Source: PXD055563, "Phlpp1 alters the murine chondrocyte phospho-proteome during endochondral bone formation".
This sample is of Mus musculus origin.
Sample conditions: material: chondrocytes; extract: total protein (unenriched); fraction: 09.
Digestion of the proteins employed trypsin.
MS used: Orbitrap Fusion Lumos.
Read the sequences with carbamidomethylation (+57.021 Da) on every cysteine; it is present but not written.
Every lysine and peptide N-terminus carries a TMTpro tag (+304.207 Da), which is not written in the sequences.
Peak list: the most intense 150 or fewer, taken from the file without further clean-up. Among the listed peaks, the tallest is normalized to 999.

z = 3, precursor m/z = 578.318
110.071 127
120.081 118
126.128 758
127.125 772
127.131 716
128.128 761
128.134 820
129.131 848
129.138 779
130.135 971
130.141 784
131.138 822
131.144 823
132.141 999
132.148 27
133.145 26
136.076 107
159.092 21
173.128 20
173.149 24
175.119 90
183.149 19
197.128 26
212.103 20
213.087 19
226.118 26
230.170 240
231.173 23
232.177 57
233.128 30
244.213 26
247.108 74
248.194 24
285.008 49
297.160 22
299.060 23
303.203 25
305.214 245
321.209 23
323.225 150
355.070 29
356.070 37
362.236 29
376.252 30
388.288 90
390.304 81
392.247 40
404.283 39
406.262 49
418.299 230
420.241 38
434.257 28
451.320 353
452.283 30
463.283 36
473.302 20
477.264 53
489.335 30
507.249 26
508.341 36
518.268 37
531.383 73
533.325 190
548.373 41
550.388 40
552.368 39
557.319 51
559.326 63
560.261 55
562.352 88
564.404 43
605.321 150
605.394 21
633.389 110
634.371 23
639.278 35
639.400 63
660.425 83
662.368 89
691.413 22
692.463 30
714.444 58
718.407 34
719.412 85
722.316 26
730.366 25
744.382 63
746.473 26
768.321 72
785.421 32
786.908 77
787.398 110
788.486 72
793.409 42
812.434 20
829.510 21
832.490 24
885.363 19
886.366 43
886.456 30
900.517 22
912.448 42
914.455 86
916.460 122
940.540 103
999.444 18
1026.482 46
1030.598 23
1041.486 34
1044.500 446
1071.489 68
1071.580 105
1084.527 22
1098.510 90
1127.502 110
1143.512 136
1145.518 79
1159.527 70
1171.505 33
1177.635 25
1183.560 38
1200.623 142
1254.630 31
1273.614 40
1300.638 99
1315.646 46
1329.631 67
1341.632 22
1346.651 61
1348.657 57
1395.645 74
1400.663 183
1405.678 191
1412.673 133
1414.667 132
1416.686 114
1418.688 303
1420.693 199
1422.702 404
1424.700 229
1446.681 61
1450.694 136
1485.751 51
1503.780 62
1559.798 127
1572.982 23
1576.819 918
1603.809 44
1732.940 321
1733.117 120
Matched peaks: 126.128 = tag reporter; 127.125 = tag reporter; 127.131 = tag reporter; 128.128 = tag reporter; 128.134 = tag reporter; 129.131 = tag reporter; 129.138 = tag reporter; 130.135 = tag reporter; 130.141 = tag reporter; 131.138 = tag reporter; 131.144 = tag reporter; 132.141 = tag reporter; 132.148 = tag reporter; 133.145 = tag reporter; 305.214 = intact tag; 390.304 = a1; 418.299 = b1; 451.320 = y1; 533.325 = b2; 550.388 = y2; 634.371 = a3; 662.368 = b3; 692.463 = y4; 793.409 = b4; 940.540 = y6; 1041.486 = b6; 1071.580 = y7; 1183.560 = b8; 1200.623 = y8; 1315.646 = y9; 1732.940 = p
Interpretation: IDEMPEAAVK + a sodium ion in place of a proton (+21.982 Da) (site open) (confidence 40%)